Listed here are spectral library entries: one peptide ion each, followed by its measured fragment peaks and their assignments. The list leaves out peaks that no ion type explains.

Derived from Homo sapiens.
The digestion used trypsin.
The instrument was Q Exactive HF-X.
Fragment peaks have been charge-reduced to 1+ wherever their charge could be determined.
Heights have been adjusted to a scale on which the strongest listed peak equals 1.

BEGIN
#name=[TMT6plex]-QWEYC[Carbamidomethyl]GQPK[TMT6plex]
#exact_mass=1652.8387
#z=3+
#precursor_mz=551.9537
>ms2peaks
101.071|0.25 <immonium Q>
133.043|0.20 <immonium C(cam)>
136.076|1.00 <immonium Y>
230.170|0.57 <tag ion>
237.168|0.15 <y2²⁺>
358.229|0.24 <b1>
376.276|0.35 <y1>
473.329|0.81 <y2>
544.309|0.14 <b2>
645.357|0.09 <a3>
673.351|0.62 <b3>
836.415|0.17 <b4>
END
P(correct): 99%

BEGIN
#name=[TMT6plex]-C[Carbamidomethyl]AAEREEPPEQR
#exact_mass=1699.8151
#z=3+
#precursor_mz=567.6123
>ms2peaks
101.071|0.08 <immonium Q>
102.055|0.17 <immonium E>
112.087|0.14 <immonium R-NH3>
158.092|0.08 <y1-NH3>
175.119|0.62 <y1>
230.170|0.10 <tag ion>
286.151|0.12 <y2-NH3>
303.178|0.75 <y2>
390.200|0.07 <b1>
409.213|0.07 <b5²⁺>
461.239|0.12 <b2>
529.274|0.17 <y4>
532.276|0.21 <b3>
609.299|0.08 <y5-NH3>
626.326|1.00 <y5>
661.319|0.14 <b4>
755.367|0.07 <y6>
800.392|0.11 <b5-NH3>
884.413|0.08 <y7>
929.437|0.08 <b6-NH3>
946.461|0.16 <b6>
1040.514|0.14 <y8>
1047.512|0.46 <a7>
1075.506|0.98 <b7>
1172.557|0.30 <b8>
1311.629|0.09 <y11>
1398.653|0.53 <b10>
END
P(correct): 99%

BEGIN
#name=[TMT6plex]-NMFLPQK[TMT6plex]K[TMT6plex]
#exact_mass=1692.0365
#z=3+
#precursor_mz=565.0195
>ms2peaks
120.081|0.18 <immonium F>
230.170|1.00 <tag ion>
316.219|0.06 <a1>
344.213|0.17 <b1>
376.275|0.46 <y1>
447.259|0.08 <a2>
475.254|0.21 <b2>
622.322|0.33 <b3>
735.407|0.25 <b4>
958.646|0.65 <y4>
1071.734|0.06 <y5>
END
P(correct): 99%